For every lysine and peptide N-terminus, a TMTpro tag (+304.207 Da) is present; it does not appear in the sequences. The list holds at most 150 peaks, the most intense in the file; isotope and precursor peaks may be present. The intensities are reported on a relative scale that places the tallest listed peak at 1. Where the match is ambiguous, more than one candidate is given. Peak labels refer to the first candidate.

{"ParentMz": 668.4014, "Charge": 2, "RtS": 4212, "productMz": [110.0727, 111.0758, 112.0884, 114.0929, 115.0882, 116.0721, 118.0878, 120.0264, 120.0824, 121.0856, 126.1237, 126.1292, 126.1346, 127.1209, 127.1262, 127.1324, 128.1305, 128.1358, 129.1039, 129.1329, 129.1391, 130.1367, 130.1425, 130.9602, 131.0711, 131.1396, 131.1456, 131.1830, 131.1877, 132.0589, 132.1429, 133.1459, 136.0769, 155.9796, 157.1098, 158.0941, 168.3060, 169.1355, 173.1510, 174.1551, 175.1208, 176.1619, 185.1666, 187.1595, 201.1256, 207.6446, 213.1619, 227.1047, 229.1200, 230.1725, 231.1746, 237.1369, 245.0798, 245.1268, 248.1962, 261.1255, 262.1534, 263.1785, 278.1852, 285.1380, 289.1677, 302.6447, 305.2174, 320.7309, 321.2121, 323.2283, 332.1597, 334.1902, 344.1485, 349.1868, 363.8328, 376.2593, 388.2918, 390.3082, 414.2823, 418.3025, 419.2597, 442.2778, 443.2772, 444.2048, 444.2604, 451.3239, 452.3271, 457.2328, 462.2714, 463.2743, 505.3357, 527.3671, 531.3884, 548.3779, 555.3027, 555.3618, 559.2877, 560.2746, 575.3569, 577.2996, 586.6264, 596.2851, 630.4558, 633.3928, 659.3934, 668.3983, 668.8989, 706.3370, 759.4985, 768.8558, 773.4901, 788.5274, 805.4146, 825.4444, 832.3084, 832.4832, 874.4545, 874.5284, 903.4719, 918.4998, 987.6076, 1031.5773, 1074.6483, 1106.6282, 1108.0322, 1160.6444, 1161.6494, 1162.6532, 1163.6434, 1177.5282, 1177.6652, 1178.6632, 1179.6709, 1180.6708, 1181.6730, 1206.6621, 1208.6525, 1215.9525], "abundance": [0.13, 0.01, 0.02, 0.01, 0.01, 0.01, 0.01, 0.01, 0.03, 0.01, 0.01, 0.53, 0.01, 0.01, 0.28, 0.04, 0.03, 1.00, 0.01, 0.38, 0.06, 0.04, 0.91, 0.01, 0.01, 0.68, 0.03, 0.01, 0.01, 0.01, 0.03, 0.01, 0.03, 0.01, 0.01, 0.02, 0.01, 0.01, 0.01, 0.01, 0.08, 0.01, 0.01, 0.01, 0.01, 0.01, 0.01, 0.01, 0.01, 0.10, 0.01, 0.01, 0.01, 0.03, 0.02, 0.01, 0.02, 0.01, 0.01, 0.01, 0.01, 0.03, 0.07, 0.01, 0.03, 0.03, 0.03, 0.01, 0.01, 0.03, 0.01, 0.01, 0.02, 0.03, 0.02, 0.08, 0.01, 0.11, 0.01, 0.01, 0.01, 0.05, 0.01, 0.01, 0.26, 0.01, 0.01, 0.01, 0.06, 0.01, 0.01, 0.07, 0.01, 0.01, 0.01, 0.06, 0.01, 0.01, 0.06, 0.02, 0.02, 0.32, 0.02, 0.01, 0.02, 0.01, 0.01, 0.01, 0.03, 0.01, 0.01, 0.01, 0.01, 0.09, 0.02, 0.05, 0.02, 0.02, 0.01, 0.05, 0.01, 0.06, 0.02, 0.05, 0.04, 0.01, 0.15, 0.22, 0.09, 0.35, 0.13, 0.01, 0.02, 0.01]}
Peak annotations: 175.1208 y1, 262.1534 y2, 349.1868 y3, 462.2714 y4, 577.2996 y5, 706.3370 y6, 805.4146 y7, 918.4998 y8, 418.3025 b1, 531.3884 b2, 630.4558 b3, 759.4985 b4, 874.5284 b5, 987.6076 b6, 1074.6483 b7, 157.1098 y1-H2O, 158.0941 y1-NH3, 245.1268 y2-NH3, 332.1597 y3-NH3, 444.2604 y4-H2O, 559.2877 y5-H2O, 560.2746 y5-NH3, 390.3082 a1, 659.3934 precursor-H2O++, 668.3983 precursor++, 344.1485 int VEN(+0.98), 457.2328 int IVEN(+0.98), 112.0884 R-NH3 immonium, 305.2174 cleaved tag, 126.1237 tag reporter, 126.1292 tag reporter, 126.1346 tag reporter, 127.1209 tag reporter, 127.1262 tag reporter, 127.1324 tag reporter, 128.1305 tag reporter, 128.1358 tag reporter, 129.1329 tag reporter, 129.1391 tag reporter, 130.1367 tag reporter, 130.1425 tag reporter, 131.1396 tag reporter, 131.1456 tag reporter, 132.1429 tag reporter, 133.1459 tag reporter, 463.2743 y4 13C, 668.8989 precursor++ 13C
Likeliest peptide: LIVEN(+0.98)LSSR [near certain]
Chemical formula: C52[13C]7H103N13[15N]2O19
Precursor mass error: +11.4 ppm
Observed mass: 1334.788 Da
Order not shown by the fragments: none

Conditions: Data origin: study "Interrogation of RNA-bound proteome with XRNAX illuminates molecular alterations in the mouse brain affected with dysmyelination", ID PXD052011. Sample organism: Mus musculus. Sample conditions: material: whole brain. For digestion, trypsin was used. Peptides were fragmented with HCD and the spectra were recorded on Q Exactive HF-X.